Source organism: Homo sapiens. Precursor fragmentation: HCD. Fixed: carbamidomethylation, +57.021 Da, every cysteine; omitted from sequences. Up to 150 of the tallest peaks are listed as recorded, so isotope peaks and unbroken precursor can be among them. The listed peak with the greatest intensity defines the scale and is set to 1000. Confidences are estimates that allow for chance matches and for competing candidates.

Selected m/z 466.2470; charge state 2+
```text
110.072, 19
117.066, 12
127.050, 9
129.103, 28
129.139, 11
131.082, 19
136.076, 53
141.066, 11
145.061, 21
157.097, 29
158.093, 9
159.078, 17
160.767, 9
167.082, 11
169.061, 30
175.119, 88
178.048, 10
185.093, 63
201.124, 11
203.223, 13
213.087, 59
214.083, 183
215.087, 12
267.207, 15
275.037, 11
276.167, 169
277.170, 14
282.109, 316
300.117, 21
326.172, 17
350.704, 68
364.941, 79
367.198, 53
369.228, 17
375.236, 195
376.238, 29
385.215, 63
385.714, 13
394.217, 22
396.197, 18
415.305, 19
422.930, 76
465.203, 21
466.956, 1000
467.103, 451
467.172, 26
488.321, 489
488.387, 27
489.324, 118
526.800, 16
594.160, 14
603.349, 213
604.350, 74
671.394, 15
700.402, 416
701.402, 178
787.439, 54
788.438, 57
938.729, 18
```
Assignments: [(175.119, "y1+"), (276.167, "y2+"), (375.236, "y3+"), (488.321, "y4+"), (603.349, "y5+"), (700.402, "y6+"), (350.704, "y6++"), (787.439, "y7+"), (394.217, "y7++"), (145.061, "b2+"), (158.093, "y1-NH3+"), (385.215, "y7-H2O++"), (127.050, "b2-H2O+"), (214.083, "b3-H2O+"), (117.066, "a2+"), (157.097, "int SP-CO"), (167.082, "int SP-H2O"), (185.093, "int SP"), (201.124, "int VT"), (213.087, "int PD"), (282.109, "int SPD-H2O"), (300.117, "int SPD"), (326.172, "int PDL"), (215.087, "b3-H2O+ iso1"), (277.170, "y2+ iso1"), (376.238, "y3+ iso1"), (385.714, "y7-H2O++ iso1"), (489.324, "y4+ iso1"), (604.350, "y5+ iso1"), (701.402, "y6+ iso1")]
Peptide: GSSPDLVTR 0.99
Modified residues: none | Molecular formula: C38H66N12O15 | Monoisotopic mass: 930.4771 Da | Precursor error: +2.6 ppm | Explained intensity: 58% | Cleavages seen: 7 of 8 | Protein match: Tyrosine-protein phosphatase non-receptor type 14 (PTPN14, Q15678) | Protein positions: 592-600 | Organism: Homo sapiens